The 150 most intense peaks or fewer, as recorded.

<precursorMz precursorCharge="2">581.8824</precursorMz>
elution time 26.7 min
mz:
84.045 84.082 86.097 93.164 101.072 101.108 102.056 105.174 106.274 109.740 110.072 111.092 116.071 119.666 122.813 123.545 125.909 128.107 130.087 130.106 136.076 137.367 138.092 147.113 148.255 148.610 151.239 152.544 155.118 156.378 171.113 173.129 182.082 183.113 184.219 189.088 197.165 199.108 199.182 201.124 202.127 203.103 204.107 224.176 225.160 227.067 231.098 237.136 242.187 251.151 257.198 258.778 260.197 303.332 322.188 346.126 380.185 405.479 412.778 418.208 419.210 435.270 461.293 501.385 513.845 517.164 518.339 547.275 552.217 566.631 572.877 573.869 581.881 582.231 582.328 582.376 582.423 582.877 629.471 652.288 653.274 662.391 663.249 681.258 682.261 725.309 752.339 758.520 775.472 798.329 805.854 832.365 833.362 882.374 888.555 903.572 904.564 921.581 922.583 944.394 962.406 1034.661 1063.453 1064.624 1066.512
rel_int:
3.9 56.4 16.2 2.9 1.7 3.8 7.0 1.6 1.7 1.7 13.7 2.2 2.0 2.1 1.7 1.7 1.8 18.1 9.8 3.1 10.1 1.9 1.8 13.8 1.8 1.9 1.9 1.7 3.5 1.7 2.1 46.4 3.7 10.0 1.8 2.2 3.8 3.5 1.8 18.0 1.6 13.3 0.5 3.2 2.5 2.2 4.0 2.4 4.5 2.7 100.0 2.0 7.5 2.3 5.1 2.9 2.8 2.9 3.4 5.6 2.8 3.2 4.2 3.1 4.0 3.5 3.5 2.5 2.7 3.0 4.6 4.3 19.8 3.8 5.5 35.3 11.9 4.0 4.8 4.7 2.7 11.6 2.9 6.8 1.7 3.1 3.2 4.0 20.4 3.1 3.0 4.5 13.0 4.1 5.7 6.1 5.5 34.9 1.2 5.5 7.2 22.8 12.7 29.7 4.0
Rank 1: KLYEKKLLK (prob. 98%)
PTMs: none | Elemental formula: C56H99N13O13 | Monoisotopic mass: 1161.7485 Da | Matched intensity: 32% | Cleavages seen: 7 of 8 | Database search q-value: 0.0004 | Observed mass: 1161.750 Da | Order not fixed by the main ion series: K6-L7
Fragment matches: 84.08 immonium K-NH3 | 921.58 y7 | 1034.66 y8 | 581.88 p++ | 86.10 immonium L/I | 147.11 y1 | 662.39 b5 | 136.08 immonium Y | 130.09 y1-NH3 | 260.20 y2 | 102.06 immonium E | 903.57 b7 | 904.56 y7-NH3 | 629.47 y5 | 572.88 p-H2O++ | 242.19 b2 | 461.29 y7++ | 758.52 y6 | 84.05 immonium E-H2O | 101.11 a1 | 224.18 b2-H2O | 501.39 y4 | 225.16 b2-NH3 | 922.58 y7 M+1

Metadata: Source species: Homo sapiens. Experimental condition: material: ovarian tumor tissue; clinical group: high-grade serous ovarian carcinoma; extract: MHC class I immunoprecipitated peptides (W6/32). Undigested sample; no protease applied. Tandem mass spectra were obtained on Q Exactive HF.